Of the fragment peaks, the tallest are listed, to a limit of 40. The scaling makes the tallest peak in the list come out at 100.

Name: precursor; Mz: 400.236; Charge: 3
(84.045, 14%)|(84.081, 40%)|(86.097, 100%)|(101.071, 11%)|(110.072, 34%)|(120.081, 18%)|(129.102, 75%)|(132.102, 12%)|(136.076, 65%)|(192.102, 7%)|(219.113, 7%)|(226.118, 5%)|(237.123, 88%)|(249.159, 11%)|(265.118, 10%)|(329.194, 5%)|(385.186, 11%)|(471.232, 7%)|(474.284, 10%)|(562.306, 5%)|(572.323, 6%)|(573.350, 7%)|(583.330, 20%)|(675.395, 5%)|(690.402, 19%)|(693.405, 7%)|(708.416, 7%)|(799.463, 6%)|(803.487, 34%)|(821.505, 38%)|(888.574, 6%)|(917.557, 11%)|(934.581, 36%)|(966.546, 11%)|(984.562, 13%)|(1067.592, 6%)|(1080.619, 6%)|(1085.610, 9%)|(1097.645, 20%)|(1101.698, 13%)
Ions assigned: {"132.102": "y1 +I", "693.405": "y5", "821.505": "y6 +K", "934.581": "y7 +L", "1097.645": "y8 +Y", "265.118": "b2 +TY", "1067.592": "b8", "917.557": "y7-NH3", "1080.619": "y8-NH3", "237.123": "a2", "562.306": "internal KRYN", "84.081": "imm(K-NH3)", "86.097": "imm(L/I)", "136.076": "imm(Y)"}
What it could be:
1) TYLKRYNKI [confident, 99%]
Formula: C56H91N15O14; Calculated monoisotopic mass: 1197.6870 Da; Intensity explained: 54%; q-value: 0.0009; From protein: LisH domain-containing protein ARMC9 (ARMC9, Q7Z3E5); Position in protein: 226-234; Species: Homo sapiens

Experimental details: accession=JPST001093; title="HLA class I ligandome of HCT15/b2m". Species of origin: Homo sapiens. Undigested sample; no protease applied. Instrument = Q Exactive.